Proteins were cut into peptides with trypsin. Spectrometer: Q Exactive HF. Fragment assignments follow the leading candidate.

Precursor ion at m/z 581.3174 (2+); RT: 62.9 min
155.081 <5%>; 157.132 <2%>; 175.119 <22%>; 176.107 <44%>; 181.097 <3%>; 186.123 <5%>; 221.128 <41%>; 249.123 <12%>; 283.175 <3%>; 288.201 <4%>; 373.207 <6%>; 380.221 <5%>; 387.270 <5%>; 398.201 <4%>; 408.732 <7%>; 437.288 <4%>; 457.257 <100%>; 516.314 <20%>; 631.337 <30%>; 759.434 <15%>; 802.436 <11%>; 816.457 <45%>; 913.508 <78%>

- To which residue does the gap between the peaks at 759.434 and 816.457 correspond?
  The gap comes to 57.023. The residue that fits is glycine (G), residue mass 57.021.

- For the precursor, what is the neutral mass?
  The m/z less the proton mass (1.00728), all multiplied by 2, is 1160.620 Da.

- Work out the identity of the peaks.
  175.12 y1 +R, 288.20 y2 +I, 387.27 y3 +V, 516.31 y4 +E, 631.34 y5 +D, 759.43 y6 +K, 380.22 y6²⁺, 816.46 y7 +G, 408.73 y7²⁺, 913.51 y8 +P, 457.26 y8²⁺, 249.12 b2 +FT, 221.13 a2, 155.08 PG internal, 186.12 GK internal, 283.18 PGK internal, 398.20 PGKD internal

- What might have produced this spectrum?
  1. FTPGKDEVIR	0.99

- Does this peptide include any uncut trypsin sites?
  The missed-cleavage count is 1, with no cut after K5.

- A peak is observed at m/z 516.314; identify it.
  You are looking at y4 at m/z 516.314, which corresponds to the last 4 residues (EVIR), charge 1+.

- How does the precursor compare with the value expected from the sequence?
  Theoretical m/z = 581.3168, thus error = +1.1 ppm.